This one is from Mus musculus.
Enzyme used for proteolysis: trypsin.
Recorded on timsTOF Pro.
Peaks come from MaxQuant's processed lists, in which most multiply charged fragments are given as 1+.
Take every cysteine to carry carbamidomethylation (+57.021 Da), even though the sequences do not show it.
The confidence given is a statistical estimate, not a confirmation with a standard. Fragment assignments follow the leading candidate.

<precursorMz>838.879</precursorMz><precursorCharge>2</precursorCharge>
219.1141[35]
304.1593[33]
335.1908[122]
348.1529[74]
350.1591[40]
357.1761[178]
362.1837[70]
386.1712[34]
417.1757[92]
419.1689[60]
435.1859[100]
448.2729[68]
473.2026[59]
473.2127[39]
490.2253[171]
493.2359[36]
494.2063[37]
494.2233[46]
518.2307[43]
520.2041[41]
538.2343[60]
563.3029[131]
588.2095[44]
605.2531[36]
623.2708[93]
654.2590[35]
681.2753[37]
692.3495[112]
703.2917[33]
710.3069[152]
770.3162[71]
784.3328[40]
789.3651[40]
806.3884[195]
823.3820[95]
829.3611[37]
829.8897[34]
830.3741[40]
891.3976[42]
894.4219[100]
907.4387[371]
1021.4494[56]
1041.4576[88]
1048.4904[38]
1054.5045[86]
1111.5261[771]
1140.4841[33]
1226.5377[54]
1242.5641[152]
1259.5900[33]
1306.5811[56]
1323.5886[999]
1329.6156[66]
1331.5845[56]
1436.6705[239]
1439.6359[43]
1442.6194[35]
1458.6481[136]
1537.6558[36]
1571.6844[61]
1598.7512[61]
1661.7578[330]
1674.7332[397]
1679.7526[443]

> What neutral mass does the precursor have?
1675.743 Da; that is (m/z − 1.00728) times 2.

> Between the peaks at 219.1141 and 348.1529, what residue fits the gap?
Gap of 129.0388 observed, consistent with residue mass 129.0426 for glutamate (E).

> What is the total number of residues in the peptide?
Residues: 15.

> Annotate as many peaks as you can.
219.1141 (b2); 335.1908 (y3); 348.1529 (b3); 417.1757 (b4-18); 435.1859 (b4); 448.2729 (y4); 563.3029 (y5); 692.3495 (y6); 770.3162 (b7); 789.3651 (y7-17); 806.3884 (y7); 830.3741 (p-17^2); 907.4387 (y8); 1054.5045 (y9); 1111.5261 (y10); 1242.5641 (y11); 1329.6156 (y12); 1458.6481 (y13)

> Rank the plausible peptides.
1. FAESMGFTNEDLSTK: confident, 99%

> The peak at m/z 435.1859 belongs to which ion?
Peak at m/z 435.1859, assigned b4: the first 4 residues (FAES), charge 1+.

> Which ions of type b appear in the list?
b2, b3, b4 and b7.

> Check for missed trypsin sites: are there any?
Missed cleavages: none.